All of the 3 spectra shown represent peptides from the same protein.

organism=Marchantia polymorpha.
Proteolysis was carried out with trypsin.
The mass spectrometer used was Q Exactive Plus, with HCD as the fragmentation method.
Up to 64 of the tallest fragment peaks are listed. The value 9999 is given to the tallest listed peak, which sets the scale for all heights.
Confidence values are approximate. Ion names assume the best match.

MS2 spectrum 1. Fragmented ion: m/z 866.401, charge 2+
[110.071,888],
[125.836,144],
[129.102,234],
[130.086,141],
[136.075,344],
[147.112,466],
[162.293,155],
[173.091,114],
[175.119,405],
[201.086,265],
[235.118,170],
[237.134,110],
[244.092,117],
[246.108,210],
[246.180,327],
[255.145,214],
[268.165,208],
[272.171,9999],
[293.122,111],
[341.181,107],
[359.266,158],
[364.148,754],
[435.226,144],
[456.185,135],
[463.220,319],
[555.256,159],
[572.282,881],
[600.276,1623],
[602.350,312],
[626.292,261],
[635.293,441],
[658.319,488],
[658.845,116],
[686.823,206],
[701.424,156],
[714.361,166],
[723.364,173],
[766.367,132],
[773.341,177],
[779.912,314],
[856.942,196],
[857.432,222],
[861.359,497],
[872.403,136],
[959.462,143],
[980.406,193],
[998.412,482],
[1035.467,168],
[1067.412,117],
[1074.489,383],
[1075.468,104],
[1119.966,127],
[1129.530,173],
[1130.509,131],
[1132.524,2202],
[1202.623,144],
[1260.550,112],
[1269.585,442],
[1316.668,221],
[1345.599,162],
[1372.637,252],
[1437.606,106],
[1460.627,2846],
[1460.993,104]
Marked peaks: {"y1 +R": 175.119, "y2 +P": 272.171, "y6": 658.319, "y7 +D": 773.341, "y8 +V": 872.403, "y9 +Y": 1035.467, "y10 +P": 1132.524, "y11 +H": 1269.585, "y11++": 635.293, "y13++ +YV": 766.367, "b2 +AE": 201.086, "b3 +Y": 364.148, "b4 +V": 463.220, "b5 +H": 600.276, "b8 +PYV": 959.462, "b9 +D": 1074.489, "b12 +GVD": 1345.599, "b13 +D": 1460.627, "y2-NH3": 255.145, "y11-H2O++": 626.292, "a2": 173.091, "a4": 435.226, "a5": 572.282, "int. HP": 235.118, "int. VH": 237.134, "H immonium": 110.071, "Y immonium": 136.075}
Proposed peptide: AEYVHPYVDGVDDPR (prob. 0.99)

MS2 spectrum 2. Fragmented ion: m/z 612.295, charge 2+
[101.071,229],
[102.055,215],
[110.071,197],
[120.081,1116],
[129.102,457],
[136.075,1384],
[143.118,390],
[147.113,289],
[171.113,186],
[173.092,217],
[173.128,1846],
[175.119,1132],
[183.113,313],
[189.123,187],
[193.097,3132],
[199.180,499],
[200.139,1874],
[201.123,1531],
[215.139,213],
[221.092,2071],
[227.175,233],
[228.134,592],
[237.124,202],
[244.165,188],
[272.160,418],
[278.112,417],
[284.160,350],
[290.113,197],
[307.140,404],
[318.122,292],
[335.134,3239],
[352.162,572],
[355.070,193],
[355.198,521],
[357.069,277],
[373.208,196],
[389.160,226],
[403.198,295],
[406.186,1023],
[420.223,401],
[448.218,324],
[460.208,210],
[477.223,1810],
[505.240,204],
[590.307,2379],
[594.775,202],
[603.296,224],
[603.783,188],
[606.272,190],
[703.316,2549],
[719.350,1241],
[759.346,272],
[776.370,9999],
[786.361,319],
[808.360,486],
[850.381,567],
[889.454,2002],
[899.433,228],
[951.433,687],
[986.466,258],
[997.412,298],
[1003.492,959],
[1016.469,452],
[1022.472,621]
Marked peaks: {"y1 +R": 175.119, "y3 +AC[+57.0215]": 406.186, "y4 +A": 477.223, "y5 +L": 590.307, "y6 +E": 719.350, "y7 +G": 776.370, "y9 +NI": 1003.492, "b2 +GY": 221.092, "b3 +N": 335.134, "b4 +I": 448.218, "b5 +G": 505.240, "y2-NH3": 318.122, "y3-NH3": 389.160, "y7-NH3": 759.346, "y9-NH3": 986.466, "a2": 193.097, "a3": 307.140, "a4": 420.223, "p-NH3++": 603.783, "int. IG-CO": 143.118, "int. IG": 171.113, "int. NI-CO": 200.139, "int. NI": 228.134, "int. YN": 278.112, "E immonium": 102.055, "Y immonium": 136.075}
Proposed peptide: GYNIGELAAC[+57.0215]R (prob. 0.99)

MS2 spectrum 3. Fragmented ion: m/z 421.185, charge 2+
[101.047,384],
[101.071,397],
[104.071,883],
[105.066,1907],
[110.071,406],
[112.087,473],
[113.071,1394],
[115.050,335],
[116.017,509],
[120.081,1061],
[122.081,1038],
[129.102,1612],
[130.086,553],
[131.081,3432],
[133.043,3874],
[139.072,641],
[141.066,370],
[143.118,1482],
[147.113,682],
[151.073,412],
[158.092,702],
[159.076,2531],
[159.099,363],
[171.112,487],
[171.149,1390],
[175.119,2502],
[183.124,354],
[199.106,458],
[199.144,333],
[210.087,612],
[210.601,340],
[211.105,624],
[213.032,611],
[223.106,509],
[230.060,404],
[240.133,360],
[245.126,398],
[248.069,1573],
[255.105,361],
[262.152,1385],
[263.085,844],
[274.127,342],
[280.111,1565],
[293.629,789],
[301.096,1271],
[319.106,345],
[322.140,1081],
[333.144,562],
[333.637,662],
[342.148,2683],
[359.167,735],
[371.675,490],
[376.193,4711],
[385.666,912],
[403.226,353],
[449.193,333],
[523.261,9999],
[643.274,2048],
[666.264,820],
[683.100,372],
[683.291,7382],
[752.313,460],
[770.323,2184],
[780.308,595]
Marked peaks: {"y1 +R": 175.119, "y2 +S": 262.152, "y3 +N": 376.193, "y4 +F": 523.261, "y5 +C[+57.0215]": 683.291, "y5++": 342.148, "y6 +S": 770.323, "y6++": 385.666, "b2 +AS": 159.076, "b3 +C[+57.0215]": 319.106, "y1-NH3": 158.092, "y2-NH3": 245.126, "y3-NH3": 359.167, "y5-NH3": 666.264, "y5-H2O++": 333.144, "y5-NH3++": 333.637, "y6-H2O": 752.313, "b2-H2O": 141.066, "b3-H2O": 301.096, "a2": 131.081, "int. SC[+57.0215]-H2O": 230.060, "int. SC[+57.0215]": 248.069, "R-NH3 immonium": 112.087, "F immonium": 120.081, "C(cam) immonium": 133.043}
Proposed peptide: ASC[+57.0215]FNSR (prob. 0.99)

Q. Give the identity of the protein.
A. Uncharacterized protein (AXG93_673s1050, A0A176WI98).

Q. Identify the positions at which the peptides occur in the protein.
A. AEYVHPYVDGVDDPR (509-523), ASCFNSR (529-535), GYNIGELAACR (720-730).

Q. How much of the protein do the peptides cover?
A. The protein has 837 residues and they cover 33 of them (4%).